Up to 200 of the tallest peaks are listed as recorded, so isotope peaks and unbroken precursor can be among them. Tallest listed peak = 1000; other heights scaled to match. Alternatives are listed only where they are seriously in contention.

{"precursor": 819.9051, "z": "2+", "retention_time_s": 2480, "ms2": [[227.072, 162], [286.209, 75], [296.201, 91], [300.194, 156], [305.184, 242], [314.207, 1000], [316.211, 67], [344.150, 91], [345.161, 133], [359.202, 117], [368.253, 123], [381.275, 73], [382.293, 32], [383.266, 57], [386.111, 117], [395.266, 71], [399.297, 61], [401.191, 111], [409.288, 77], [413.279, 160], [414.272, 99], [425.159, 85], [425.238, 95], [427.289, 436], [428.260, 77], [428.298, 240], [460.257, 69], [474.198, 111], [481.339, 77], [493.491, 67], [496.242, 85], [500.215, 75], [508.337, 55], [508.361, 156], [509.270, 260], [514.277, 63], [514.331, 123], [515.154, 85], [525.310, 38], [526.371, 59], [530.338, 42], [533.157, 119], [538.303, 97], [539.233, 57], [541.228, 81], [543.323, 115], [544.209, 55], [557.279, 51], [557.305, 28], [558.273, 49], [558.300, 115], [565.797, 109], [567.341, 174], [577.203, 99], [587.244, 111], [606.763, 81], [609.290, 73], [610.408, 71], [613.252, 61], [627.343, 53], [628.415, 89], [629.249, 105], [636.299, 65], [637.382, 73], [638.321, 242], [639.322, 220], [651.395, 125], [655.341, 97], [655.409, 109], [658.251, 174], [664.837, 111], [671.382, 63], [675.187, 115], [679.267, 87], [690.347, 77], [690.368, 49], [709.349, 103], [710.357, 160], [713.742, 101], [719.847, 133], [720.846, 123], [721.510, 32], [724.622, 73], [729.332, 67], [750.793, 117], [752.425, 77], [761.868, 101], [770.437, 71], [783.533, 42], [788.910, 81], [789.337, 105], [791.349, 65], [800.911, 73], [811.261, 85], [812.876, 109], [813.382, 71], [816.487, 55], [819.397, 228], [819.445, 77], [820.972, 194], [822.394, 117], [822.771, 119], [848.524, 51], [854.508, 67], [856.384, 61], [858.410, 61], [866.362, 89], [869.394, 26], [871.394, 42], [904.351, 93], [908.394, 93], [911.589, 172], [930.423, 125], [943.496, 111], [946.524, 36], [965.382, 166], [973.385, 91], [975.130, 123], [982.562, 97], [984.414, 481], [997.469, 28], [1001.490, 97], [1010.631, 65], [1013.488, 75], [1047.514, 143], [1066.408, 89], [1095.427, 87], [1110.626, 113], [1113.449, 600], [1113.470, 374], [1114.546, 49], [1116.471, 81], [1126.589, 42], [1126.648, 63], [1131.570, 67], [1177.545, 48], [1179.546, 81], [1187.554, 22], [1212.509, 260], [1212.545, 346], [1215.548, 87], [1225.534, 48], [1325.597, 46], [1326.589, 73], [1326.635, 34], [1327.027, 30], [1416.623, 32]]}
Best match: SLLLVEDC[+57.0215]AEGFGTK
Conf.: 0.99
Chemical formula: C71H115N17O25S
Precursor error: -0.9 ppm
Intensity explained: 29%
Backbone bonds with an ion: 11 of 14
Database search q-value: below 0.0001
Protein: GDP-perosamine synthase (BruAb1_0544, Q57EK4)
Organism: Brucella abortus
Neutral mass: 1637.796 Da
Stretches of unproven order: S1-L2, G13-K15
Peaks accounted for:
a(3) 286.209
b(3)-H2O 296.201
y(3) 305.184
b(3) 314.207
a(4) 399.297
b(4)-H2O 409.288
b(4) 427.289
y(5) 509.270
y(11)^2 606.763
b(6)-H2O 637.382
y(6) 638.321
b(6) 655.409
y(7) 709.349
y(13)^2 719.847
b(7)-H2O 752.425
b(7) 770.437
y(8) 869.394
y(9) 984.414
b(9) 1001.490
y(10)-H2O 1095.427
y(10) 1113.449
b(11) 1187.554
y(11) 1212.509
y(12) 1325.597
y(12) iso1 1326.589

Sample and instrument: Sample: Brucella abortus. Experimental condition: material: cell lysate; extract: Strep-tag affinity pull-down of MpcA (MagStrep XT beads). Proteins were subjected to digestion with trypsin. Spectra were acquired on timsTOF Pro.